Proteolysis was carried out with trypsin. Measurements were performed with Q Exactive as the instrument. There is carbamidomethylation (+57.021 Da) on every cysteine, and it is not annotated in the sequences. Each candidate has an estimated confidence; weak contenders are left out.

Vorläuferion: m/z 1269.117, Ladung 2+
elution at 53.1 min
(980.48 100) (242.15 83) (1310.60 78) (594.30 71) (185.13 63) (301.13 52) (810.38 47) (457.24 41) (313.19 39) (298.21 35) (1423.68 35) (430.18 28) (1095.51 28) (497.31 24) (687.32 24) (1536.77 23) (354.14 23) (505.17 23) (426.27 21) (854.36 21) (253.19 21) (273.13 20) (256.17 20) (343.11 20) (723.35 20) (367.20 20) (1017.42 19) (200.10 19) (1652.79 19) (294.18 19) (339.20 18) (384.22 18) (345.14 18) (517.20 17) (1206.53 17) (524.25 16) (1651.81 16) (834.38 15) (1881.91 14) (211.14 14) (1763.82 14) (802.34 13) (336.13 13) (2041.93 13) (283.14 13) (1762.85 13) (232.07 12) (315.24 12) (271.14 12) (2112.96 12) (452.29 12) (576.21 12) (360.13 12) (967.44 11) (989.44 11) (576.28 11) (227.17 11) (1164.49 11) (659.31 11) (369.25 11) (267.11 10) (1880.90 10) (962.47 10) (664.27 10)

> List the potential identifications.
ALLQACTQDLLSQDGLSEHYFK
Estimated probability: 0.99

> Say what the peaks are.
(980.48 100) [y8] (242.15 83) [int. LQ] (1310.60 78) [y11] (594.30 71) [y4] (185.13 63) [b2] (301.13 52) [int. HY] (810.38 47) [y6] (457.24 41) [y3] (313.19 39) [int. LQA] (298.21 35) [b3] (1423.68 35) [y12] (430.18 28) [?] (1095.51 28) [y9] (497.31 24) [b5] (687.32 24) [?] (1536.77 23) [y13] (354.14 23) [int. SEH] (505.17 23) [int. CTQD] (426.27 21) [b4] (854.36 21) [?] (253.19 21) [?] (273.13 20) [int. HY-CO] (256.17 20) [?] (343.11 20) [?] (723.35 20) [y5] (367.20 20) [?] (1017.42 19) [?] (200.10 19) [int. QA] (1652.79 19) [?] (294.18 19) [y2] (339.20 18) [?] (384.22 18) [?] (345.14 18) [int. TQD] (517.20 17) [int. SEHY] (1206.53 17) [y10-NH3] (524.25 16) [?] (1651.81 16) [y14] (834.38 15) [?] (1881.91 14) [y16 iso1] (211.14 14) [?] (1763.82 14) [?] (802.34 13) [?] (336.13 13) [int. SEH-H2O] (2041.93 13) [?] (283.14 13) [?] (1762.85 13) [?] (232.07 12) [int. AC] (315.24 12) [?] (271.14 12) [?] (2112.96 12) [?] (452.29 12) [?] (576.21 12) [?] (360.13 12) [int. QAC] (967.44 11) [?] (989.44 11) [?] (576.28 11) [?] (227.17 11) [int. LL] (1164.49 11) [?] (659.31 11) [?] (369.25 11) [?] (267.11 10) [int. EH] (1880.90 10) [y16] (962.47 10) [y8-H2O] (664.27 10) [?]

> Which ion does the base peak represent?
Identity of m/z 980.48: y8 - the last 8 residues (GLSEHYFK), charge 1+.

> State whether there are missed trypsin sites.
No, none.